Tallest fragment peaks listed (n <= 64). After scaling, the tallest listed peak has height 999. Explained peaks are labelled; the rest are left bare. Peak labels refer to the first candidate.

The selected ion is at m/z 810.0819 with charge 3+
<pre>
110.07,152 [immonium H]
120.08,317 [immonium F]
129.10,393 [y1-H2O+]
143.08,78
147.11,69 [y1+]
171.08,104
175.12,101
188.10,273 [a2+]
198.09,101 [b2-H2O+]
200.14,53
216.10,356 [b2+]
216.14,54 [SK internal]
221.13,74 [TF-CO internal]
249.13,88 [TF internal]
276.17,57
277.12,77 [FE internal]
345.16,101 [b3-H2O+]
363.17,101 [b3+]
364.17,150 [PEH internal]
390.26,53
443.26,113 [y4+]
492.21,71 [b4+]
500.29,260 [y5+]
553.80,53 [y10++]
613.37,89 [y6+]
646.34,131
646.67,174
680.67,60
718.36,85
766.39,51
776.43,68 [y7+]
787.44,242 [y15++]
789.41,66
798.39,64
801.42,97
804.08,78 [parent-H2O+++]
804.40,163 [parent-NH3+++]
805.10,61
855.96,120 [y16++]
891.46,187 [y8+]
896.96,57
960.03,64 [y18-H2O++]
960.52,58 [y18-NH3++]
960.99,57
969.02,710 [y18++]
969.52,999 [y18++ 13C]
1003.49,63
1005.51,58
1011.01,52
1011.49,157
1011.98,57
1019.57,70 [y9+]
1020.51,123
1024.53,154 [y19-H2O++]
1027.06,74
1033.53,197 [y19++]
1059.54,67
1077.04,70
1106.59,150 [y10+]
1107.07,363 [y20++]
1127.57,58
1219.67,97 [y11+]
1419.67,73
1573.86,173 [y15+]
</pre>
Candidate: NTFEPEHPGTVISKDYIGPQAK (99%)
Formula: C109H166N28O35; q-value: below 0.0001; From protein: aspartate kinase (DEACI_2482, A0A8S0X623); Organism: Acididesulfobacillus acetoxydans; Measured neutral mass: 2427.224 Da; Order taken from the database: N1-T2, P5-E6, P8-V11, P19-A21

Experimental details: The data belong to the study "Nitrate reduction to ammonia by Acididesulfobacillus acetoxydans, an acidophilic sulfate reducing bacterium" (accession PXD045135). Organism(s): Acididesulfobacillus acetoxydans. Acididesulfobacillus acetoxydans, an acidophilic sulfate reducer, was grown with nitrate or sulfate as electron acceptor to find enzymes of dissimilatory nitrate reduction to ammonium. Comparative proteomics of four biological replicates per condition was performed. Conditions of this sample: strain: DSM 29876; material: cells; medium: anoxic basal medium with glycerol and yeast extract; time: mid-exponential phase; treatment: nitrate as electron acceptor (20 mM nitrate). The protease here was trypsin. Acquired on Orbitrap Exploris 480 with HCD.